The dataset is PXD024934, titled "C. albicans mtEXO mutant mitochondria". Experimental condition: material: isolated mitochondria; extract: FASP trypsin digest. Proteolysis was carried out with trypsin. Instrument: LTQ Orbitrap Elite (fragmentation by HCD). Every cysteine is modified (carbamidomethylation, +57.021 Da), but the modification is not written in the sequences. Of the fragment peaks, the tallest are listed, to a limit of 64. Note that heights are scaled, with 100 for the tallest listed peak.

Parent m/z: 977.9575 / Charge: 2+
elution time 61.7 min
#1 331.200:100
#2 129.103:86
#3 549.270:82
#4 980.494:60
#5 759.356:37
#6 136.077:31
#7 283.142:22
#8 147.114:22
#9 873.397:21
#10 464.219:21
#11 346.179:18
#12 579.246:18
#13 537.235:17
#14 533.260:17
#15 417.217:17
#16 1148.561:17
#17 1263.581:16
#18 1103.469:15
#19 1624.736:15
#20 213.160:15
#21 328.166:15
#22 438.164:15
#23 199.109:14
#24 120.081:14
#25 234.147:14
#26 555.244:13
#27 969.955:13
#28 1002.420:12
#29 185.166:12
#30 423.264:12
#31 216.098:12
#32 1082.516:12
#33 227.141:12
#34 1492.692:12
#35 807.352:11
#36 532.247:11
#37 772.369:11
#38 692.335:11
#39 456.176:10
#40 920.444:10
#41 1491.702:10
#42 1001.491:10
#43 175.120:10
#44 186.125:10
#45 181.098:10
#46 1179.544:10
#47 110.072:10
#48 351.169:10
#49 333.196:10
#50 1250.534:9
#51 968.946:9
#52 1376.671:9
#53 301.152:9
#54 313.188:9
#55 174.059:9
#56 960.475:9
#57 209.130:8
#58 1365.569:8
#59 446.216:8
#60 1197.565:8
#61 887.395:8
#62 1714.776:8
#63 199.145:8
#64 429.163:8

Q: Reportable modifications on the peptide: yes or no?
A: None.

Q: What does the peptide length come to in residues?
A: Residue count: 17.

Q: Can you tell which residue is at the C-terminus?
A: K, that is, lysine.

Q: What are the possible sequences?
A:
1) DGKYDLDFKNPESDPSK (99%)

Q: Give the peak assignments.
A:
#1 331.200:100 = y3
#2 129.103:86 = y1-H2O
#3 549.270:82 = n/a
#4 980.494:60 = n/a
#5 759.356:37 = y7
#6 136.077:31 = imm. Y
#7 283.142:22 = b3-H2O
#8 147.114:22 = y1
#9 873.397:21 = y8
#10 464.219:21 = b4
#11 346.179:18 = n/a
#12 579.246:18 = b5
#13 537.235:17 = n/a
#14 533.260:17 = y5
#15 417.217:17 = n/a
#16 1148.561:17 = y10
#17 1263.581:16 = y11
#18 1103.469:15 = n/a
#19 1624.736:15 = b14
#20 213.160:15 = n/a
#21 328.166:15 = n/a
#22 438.164:15 = n/a
#23 199.109:14 = n/a
#24 120.081:14 = imm. F
#25 234.147:14 = y2
#26 555.244:13 = n/a
#27 969.955:13 = n/a
#28 1002.420:12 = n/a
#29 185.166:12 = n/a
#30 423.264:12 = n/a
#31 216.098:12 = n/a
#32 1082.516:12 = b9
#33 227.141:12 = n/a
#34 1492.692:12 = n/a
#35 807.352:11 = b7
#36 532.247:11 = n/a
#37 772.369:11 = n/a
#38 692.335:11 = b6
#39 456.176:10 = n/a
#40 920.444:10 = y16++
#41 1491.702:10 = y13
#42 1001.491:10 = y9
#43 175.120:10 = n/a
#44 186.125:10 = int(GK)
#45 181.098:10 = n/a
#46 1179.544:10 = b10-NH3
#47 110.072:10 = n/a
#48 351.169:10 = n/a
#49 333.196:10 = n/a
#50 1250.534:9 = n/a
#51 968.946:9 = precursor-H2O++
#52 1376.671:9 = y12
#53 301.152:9 = b3
#54 313.188:9 = y3-H2O
#55 174.059:9 = n/a
#56 960.475:9 = n/a
#57 209.130:8 = n/a
#58 1365.569:8 = n/a
#59 446.216:8 = n/a
#60 1197.565:8 = n/a
#61 887.395:8 = n/a
#62 1714.776:8 = n/a
#63 199.145:8 = n/a
#64 429.163:8 = int(PESD)

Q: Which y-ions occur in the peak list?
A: y1, y2, y3, y5, y7, y8, y9, y10, y11, y12, y13 and y16.

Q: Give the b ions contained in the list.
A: b3, b4, b5, b6, b7, b9 and b14.

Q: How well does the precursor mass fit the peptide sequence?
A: The error is +2.5 ppm, given a calculated m/z of 977.9551.

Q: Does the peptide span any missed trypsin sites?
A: missed=2; after K3 and K9.